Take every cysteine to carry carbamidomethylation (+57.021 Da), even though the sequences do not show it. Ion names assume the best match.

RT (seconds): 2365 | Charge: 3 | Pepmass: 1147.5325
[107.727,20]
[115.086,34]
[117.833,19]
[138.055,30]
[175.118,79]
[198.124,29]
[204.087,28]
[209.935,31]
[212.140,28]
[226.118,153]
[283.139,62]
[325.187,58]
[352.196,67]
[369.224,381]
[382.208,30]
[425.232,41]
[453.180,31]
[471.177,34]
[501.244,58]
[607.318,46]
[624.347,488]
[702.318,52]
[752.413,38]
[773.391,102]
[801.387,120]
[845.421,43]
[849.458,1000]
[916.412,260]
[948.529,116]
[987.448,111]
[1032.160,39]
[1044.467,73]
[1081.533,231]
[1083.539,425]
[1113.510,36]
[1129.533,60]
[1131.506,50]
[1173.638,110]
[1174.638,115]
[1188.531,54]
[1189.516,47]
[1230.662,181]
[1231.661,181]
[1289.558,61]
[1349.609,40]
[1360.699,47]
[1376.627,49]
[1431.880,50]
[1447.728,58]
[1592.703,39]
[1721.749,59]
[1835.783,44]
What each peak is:
m/z 175.12: y1
m/z 283.14: internal GPQ
m/z 325.19: internal PQV
m/z 352.20: y3-NH3
m/z 369.22: y3
m/z 382.21: internal GPQV
m/z 501.24: b4
m/z 702.32: b6
m/z 773.39: a7
m/z 801.39: b7
m/z 916.41: b8
m/z 987.45: b9
m/z 1044.47: b10
m/z 1113.51: b11-H2O
m/z 1131.51: b11
m/z 1188.53: b12
m/z 1289.56: b13
m/z 1376.63: b14
Candidate sequences:
#1 RSQESNVDAGSGTSTNEGGGTSEGPQVPQSGIPPR [90%]
Mods: none; Share of listed intensity explained: 30%; Bond coverage: 12 of 34; Source protein: Rhoptry neck protein 4 (RON4, B6KJ32); Precursor neutral mass: 3439.576 Da; Order not fixed by the main ion series: R1-E4, S5-N6, T15-I32

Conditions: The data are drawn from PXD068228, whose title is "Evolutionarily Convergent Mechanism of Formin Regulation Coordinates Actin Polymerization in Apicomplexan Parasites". Organism: Toxoplasma gondii ME49. The peptides come from proteins digested with trypsin. The peptides were measured on Orbitrap Eclipse.